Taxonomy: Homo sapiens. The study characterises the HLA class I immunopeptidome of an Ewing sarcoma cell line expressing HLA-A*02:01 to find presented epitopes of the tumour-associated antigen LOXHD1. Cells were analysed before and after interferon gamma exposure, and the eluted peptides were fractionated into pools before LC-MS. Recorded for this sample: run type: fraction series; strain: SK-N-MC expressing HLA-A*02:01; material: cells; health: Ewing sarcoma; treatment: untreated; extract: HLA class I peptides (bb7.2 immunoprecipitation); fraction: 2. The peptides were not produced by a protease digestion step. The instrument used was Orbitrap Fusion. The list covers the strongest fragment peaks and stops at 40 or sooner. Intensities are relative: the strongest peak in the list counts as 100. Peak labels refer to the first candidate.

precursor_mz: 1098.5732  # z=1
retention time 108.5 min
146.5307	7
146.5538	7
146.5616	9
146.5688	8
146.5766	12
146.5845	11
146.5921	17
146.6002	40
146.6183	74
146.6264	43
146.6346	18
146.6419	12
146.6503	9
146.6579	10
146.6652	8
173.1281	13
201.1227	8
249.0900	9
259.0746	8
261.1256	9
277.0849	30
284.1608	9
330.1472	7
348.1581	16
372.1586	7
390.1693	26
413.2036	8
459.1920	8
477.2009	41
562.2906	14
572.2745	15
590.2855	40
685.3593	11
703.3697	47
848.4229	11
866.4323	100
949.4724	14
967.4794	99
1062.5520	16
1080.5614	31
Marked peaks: b2+ (201.1227), b3+ (348.1581), b4+ (477.2009), b5+ (590.2855), b6+ (703.3697), b7+ (866.4323), b8+ (967.4794), b3-CH4SO+ (284.1608), b4-CH4SO+ (413.2036), b4-H2O+ (459.1920), b5-H2O+ (572.2745), b6-H2O+ (685.3593), b7-H2O+ (848.4229), b8-H2O+ (949.4724), a2+ (173.1281), a5+ (562.2906), precursor-H2O+ (1080.5614), int M[Oxidation]E-CO (249.0900), int M[Oxidation]E-H2O (259.0746), int LM[Oxidation] (261.1256), int M[Oxidation]E (277.0849), int LM[Oxidation]E-H2O (372.1586), int LM[Oxidation]E (390.1693)
Proposed sequence: SLM[Oxidation]EILYTL
Estimated confidence: almost certain
Modified residues: oxidation on M3 | Formula: C50H83N9O16S | Theoretical neutral mass: 1097.5678 Da | Matched intensity: 65% | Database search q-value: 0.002